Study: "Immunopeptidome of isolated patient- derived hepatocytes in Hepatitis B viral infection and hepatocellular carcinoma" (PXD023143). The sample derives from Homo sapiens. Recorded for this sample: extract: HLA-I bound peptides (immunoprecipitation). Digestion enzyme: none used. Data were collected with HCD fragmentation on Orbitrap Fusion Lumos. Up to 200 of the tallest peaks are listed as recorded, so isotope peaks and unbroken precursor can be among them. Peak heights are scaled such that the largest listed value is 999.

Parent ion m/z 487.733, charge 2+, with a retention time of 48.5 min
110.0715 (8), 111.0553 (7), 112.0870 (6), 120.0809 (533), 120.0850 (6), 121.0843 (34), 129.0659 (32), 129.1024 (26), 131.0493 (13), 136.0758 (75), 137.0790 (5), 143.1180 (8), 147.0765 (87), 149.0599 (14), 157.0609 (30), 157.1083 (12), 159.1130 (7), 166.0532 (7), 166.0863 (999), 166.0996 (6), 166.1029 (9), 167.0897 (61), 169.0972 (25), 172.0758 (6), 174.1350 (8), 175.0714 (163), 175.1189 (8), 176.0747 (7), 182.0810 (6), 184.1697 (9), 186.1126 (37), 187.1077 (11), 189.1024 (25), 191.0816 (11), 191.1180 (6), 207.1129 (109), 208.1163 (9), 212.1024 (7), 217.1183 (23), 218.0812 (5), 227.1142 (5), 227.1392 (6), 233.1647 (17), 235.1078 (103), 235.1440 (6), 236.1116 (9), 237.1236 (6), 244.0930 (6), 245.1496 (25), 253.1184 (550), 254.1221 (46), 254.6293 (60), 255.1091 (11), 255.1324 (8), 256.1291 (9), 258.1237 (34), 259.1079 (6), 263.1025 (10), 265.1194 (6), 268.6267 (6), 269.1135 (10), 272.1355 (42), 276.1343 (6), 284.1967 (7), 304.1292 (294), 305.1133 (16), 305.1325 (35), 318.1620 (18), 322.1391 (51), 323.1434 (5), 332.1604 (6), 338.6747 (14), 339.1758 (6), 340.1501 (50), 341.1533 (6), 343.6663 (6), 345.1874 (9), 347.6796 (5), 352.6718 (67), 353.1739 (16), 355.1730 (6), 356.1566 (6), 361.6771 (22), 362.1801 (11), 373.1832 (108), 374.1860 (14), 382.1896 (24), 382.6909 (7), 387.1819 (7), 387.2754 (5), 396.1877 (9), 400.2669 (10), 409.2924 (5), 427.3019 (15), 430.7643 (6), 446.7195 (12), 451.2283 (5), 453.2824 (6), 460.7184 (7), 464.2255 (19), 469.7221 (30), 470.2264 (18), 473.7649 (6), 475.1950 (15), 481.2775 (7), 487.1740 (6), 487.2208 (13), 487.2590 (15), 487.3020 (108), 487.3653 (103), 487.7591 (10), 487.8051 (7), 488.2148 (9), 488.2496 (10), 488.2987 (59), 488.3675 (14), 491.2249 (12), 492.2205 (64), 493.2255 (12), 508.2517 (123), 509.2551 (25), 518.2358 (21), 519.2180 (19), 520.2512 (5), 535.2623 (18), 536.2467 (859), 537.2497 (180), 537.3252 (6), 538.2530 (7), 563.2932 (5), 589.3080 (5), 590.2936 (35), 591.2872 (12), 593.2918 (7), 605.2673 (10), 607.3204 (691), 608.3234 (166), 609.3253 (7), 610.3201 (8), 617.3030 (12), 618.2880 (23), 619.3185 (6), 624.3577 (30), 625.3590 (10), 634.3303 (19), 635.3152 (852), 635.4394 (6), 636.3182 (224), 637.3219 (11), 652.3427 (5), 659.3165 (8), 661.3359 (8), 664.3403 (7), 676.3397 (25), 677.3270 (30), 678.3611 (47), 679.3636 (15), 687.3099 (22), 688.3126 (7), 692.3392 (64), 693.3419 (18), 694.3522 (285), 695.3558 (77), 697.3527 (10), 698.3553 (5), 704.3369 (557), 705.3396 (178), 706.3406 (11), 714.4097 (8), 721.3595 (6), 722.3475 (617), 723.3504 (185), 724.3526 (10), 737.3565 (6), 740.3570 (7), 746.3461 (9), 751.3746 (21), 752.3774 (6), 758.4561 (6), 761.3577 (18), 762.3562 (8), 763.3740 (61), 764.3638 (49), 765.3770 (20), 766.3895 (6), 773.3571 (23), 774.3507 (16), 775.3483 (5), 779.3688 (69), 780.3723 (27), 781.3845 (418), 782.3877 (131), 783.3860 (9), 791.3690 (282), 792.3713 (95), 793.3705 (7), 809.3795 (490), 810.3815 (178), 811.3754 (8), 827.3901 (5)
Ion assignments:
R-NH3 immonium 112.0870
F immonium 120.0809
F immonium M+1 121.0843
Y immonium 136.0758
Y immonium M+1 137.0790
int(SS-CO) 147.0765
int(SS-H2O) 157.0609
int(VS-CO) 159.1130
y1 166.0863
y1 M+1 167.0897
int(VS-H2O) 169.0972
int(SS) 175.0714
int(SS) M+1 176.0747
int(VS) 187.1077
y2-H2O 235.1078
y2-H2O M+1 236.1116
int(TY-CO) 237.1236
y2 253.1184
y2 M+1 254.1221
b2-NH3 255.1091
int(TY) 265.1194
b4 2+ 268.6267
b2 272.1355
b5 2+ 318.1620
y3-H2O 322.1391
y3-H2O M+1 323.1434
y3 340.1501
y3 M+1 341.1533
a3 345.1874
b6-H2O 2+ 352.6718
b6-H2O 2+ M+1 353.1739
b3-H2O 355.1730
b3-NH3 356.1566
b6 2+ 361.6771
b6 2+ M+1 362.1801
b3 373.1832
b3 M+1 374.1860
b7-H2O 2+ 396.1877
a4 508.2517
a4 M+1 509.2551
b4-H2O 518.2358
b4-NH3 519.2180
b4 536.2467
b4 M+1 537.2497
b4 M+2 538.2530
a5 607.3204
a5 M+1 608.3234
a5 M+2 609.3253
b5-H2O 617.3030
b5-NH3 618.2880
b5 635.3152
b5 M+1 636.3182
b5 M+2 637.3219
a6 694.3522
a6 M+1 695.3558
b6-H2O 704.3369
b6-H2O M+1 705.3396
b6-H2O M+2 706.3406
b6 722.3475
b6 M+1 723.3504
b6 M+2 724.3526
a7 781.3845
a7 M+1 782.3877
a7 M+2 783.3860
b7-H2O 791.3690
b7-H2O M+1 792.3713
b7-H2O M+2 793.3705
b7 809.3795
b7 M+1 810.3815
Potential peptides:
#1 RDTYVSSF 99%
Explained intensity: 80%; Cleavages seen: 6 of 7; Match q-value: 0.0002; Protein match: Transcription elongation factor A protein 1 (TCEA1, P23193); Residues: 123-130; Protein's organism: Homo sapiens; Precursor neutral mass: 973.451 Da; Residues whose order the peaks leave open: R1-D2